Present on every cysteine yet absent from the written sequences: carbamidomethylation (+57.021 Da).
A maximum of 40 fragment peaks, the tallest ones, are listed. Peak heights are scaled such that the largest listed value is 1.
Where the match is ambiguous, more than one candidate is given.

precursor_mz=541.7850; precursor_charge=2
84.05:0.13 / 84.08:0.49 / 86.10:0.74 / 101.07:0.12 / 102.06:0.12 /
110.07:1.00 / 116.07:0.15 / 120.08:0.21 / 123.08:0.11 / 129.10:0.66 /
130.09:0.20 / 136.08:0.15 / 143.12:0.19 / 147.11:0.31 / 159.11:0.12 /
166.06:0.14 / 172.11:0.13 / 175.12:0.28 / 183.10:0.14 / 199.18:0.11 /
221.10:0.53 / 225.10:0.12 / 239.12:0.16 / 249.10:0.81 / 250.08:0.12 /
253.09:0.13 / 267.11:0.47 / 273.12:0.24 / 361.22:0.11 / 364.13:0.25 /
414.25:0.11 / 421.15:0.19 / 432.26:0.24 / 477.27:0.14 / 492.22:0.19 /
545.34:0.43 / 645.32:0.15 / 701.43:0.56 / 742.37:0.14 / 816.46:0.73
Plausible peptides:
  EHDGVIATAR[Methyl] (prob. 0.60)
Observed mass: 1081.555 Da
Ions assigned:
m/z 84.05: imm E-H2O
m/z 86.10: imm L/I
m/z 102.06: a1
m/z 110.07: imm H
m/z 172.11: y1-NH3
m/z 225.10: internal HD-CO
m/z 239.12: a2
m/z 249.10: b2-H2O
m/z 253.09: internal HD
m/z 267.11: b2
m/z 361.22: y3
m/z 364.13: b3-H2O
m/z 414.25: y4-H2O
m/z 421.15: b4-H2O
m/z 432.26: y4
m/z 477.27: y9 2+
m/z 545.34: y5
m/z 701.43: y7
m/z 816.46: y8

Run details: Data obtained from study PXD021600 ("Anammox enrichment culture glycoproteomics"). The study covers Candidatus Kuenenia stuttgartensis and Candidatus Brocadia sapporoensis. Bead-beating lysis, TCA precipitation, reduction/alkylation, trypsin digestion, HLB desalting, optional ZIC glycopeptide enrichment or in-gel digestion; nanoLC C18 on Q Exactive Plus, DDA top10 (MS2 17K or 140K resolution). Conditions of this sample: material: enrichment culture biomass. Digestion was done with trypsin. MS/MS fragmentation: HCD.